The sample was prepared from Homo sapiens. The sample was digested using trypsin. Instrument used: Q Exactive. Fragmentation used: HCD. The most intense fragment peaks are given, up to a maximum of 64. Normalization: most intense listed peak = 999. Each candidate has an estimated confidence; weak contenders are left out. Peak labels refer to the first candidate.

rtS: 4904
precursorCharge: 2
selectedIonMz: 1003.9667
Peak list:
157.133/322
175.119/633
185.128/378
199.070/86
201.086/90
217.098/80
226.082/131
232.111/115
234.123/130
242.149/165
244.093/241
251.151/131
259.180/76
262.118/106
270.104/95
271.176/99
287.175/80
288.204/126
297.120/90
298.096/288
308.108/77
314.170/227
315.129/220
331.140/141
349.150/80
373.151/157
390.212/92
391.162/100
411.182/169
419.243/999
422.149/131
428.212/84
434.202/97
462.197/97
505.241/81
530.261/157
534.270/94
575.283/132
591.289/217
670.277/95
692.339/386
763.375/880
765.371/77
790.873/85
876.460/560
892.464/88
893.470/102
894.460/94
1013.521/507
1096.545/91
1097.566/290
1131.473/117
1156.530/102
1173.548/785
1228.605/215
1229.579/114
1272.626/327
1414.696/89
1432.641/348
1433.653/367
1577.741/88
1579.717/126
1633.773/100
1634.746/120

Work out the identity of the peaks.
175.119 is y1 +R, 288.204 is y2 +L, 419.243 is y3 +M, 534.270 is y4 +D, 591.289 is y5 +G, 692.339 is y6 +T, 763.375 is y7 +A, 876.460 is y8 +L, 1013.521 is y9 +H, 1173.548 is y10 +C(cam), 1272.626 is y11 +V, 1432.641 is y12 +C(cam), 1579.717 is y13 +F, 185.128 is b2 +LA, 314.170 is b3 +E, 428.212 is b4 +N, 575.283 is b5 +F, 1131.473 is b9, 271.176 is y2-NH3, 1156.530 is y10-NH3, 157.133 is a2, 201.086 is int AE, 226.082 is int EN-H2O, 234.123 is int NF-CO, 244.093 is int EN, 251.151 is int HL, 262.118 is int NF, 270.104 is int C(cam)H-CO, 297.120 is int AEN-H2O, 298.096 is int C(cam)H, 308.108 is int FC(cam), 315.129 is int AEN, 373.151 is int ENF-H2O, 391.162 is int ENF, 411.182 is int C(cam)HL, 422.149 is int NFC(cam), 462.197 is int AENF, 1433.653 is y12 isotope

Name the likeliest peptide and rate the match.
- LAENFC(cam)VC(cam)HLATGDMLR - 99%

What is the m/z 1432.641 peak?
The annotation at m/z 1432.641 is y12, which stands for the last 12 residues (CVCHLATGDMLR), charge 1+.